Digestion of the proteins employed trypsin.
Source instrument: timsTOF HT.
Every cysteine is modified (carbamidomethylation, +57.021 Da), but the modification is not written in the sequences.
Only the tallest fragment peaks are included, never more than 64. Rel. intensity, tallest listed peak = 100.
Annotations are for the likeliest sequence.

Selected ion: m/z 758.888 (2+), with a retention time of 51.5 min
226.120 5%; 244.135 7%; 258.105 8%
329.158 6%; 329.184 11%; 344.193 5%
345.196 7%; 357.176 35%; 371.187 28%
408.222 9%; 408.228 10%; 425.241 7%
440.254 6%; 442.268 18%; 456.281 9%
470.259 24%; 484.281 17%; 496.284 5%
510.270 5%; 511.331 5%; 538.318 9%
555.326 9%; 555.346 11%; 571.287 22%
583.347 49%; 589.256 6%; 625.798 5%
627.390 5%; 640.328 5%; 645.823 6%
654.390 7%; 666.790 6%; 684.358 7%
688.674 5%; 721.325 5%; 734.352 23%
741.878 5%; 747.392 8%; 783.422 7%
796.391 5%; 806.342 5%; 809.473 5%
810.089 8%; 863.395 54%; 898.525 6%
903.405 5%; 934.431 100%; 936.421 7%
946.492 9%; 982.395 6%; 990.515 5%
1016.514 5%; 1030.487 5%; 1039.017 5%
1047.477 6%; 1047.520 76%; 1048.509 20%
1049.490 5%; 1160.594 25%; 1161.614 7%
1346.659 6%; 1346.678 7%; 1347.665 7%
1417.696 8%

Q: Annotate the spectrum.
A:
a4 329.18
b4 357.18
y3 408.22
a5 442.27
b5 470.26
a6 555.35
y4 571.29
b6 583.35
b7 654.39
y5 734.35
b8 783.42
y6 863.40
y7 934.43
b9 946.49
y8-NH3 1030.49
y8 1047.52
y9 1160.59
y11 1346.66
y11 iso1 1347.67
y12 1417.70

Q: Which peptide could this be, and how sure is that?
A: {"VAGELLAEYYFNK": "99%"}

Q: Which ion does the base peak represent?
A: The peak at m/z 934.431 is y7: the last 7 residues (AEYYFNK), charge 1+.

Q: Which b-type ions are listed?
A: b4, b5, b6, b7, b8 and b9.

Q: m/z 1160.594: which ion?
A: The identity of the m/z 1160.594 peak is y9: the last 9 residues (LLAEYYFNK), charge 1+.